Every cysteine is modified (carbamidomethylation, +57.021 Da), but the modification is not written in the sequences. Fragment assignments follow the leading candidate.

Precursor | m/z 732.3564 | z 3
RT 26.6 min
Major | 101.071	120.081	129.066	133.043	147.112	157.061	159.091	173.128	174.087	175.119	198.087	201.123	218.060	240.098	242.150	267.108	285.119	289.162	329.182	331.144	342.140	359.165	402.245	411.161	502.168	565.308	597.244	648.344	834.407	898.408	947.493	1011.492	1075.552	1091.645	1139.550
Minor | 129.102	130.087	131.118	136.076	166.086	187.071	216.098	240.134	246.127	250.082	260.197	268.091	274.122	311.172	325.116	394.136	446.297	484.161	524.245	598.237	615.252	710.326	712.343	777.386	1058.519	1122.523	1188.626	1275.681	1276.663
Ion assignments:
m/z 175.119: y1 +R
m/z 289.162: y2 +N
m/z 402.245: y3 +L
m/z 565.308: y4 +Y
m/z 712.343: y5 +M[Oxidation]
m/z 898.408: y7 +GE
m/z 1011.492: y8 +L
m/z 1139.550: y9 +Q
m/z 157.061: b1 +[Formyl]-Q
m/z 285.119: b2 +Q
m/z 342.140: b3 +G
m/z 502.168: b4 +C
m/z 615.252: b5 +L
m/z 648.344: y5-CH4SO
m/z 777.386: y6-CH4SO
m/z 834.407: y7-CH4SO
m/z 947.493: y8-CH4SO
m/z 1075.552: y9-CH4SO
m/z 1122.523: y9-NH3
m/z 267.108: b2-H2O
m/z 268.091: b2-NH3
m/z 325.116: b3-NH3
m/z 484.161: b4-H2O
m/z 597.244: b5-H2O
m/z 710.326: b6-H2O
m/z 129.066: a1
m/z 311.172: internal LQS-H2O
m/z 329.182: internal LQS
m/z 331.144: internal GCL
m/z 101.071: imm Q
m/z 133.043: imm C(cam)
m/z 136.076: imm Y
Candidates, best first:
  [Formyl]-QQGCLLQSLQLGEM[Oxidation]YLNR (0.90)
Modifications: formylation on the N-terminus and oxidation on M14
Elemental formula: C92H151N27O31S2
Precursor mass error: -1.7 ppm
Explained intensity: 59%
Bond coverage: 13 of 17
Protein match: NACHT, LRR and PYD domains-containing protein 3 (Nlrp3, Q8R4B8)
Protein positions: 992-1009
Species: Mus musculus
Precursor neutral mass: 2194.047 Da
Order not shown by the fragments: L6-L9, G12-E13

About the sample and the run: Organism of origin: Mus musculus. Protein cleavage by trypsin. Acquisition details: instrument Q Exactive HF, fragmentation HCD.